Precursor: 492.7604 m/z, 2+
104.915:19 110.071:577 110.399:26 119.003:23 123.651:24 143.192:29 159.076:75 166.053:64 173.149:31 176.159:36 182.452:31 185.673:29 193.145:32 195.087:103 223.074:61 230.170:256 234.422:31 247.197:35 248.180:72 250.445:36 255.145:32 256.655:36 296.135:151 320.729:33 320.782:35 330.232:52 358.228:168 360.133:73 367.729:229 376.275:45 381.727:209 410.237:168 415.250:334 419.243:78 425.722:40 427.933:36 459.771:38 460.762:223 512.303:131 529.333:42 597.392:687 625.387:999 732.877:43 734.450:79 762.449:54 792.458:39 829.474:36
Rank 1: (+229.16)-QGPLHGM(+15.99), firm, 99%
Precursor error: +0.1 ppm
Precursor neutral mass: 983.506 Da
Cleavage: one end was not made by the enzyme
Residues the ladder does not order: none
Peak annotations: 166.053: y1 +M(+15.99) | 223.074: y2 +G | 360.133: y3 +H | 358.228: b1 +(+229.16)-Q | 415.250: b2 +G | 512.303: b3 +P | 625.387: b4 +L | 762.449: b5 +H | 381.727: b5 2+ | 410.237: b6 2+ +G | 159.076: y2-CH4SO | 296.135: y3-CH4SO | 330.232: a1 | 597.392: a4 | 734.450: a5 | 460.762: precursor-CH4SO 2+ | 195.087: int. HG | 110.071: Imm-H | 230.170: cleaved tag

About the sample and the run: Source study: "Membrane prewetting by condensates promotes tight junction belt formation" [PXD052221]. Sampled organism(s): Canis lupus familiaris. Sample conditions: strain: MDCK-II. Protein digestion was performed with trypsin. Measurements were performed with Orbitrap Fusion Lumos as the instrument.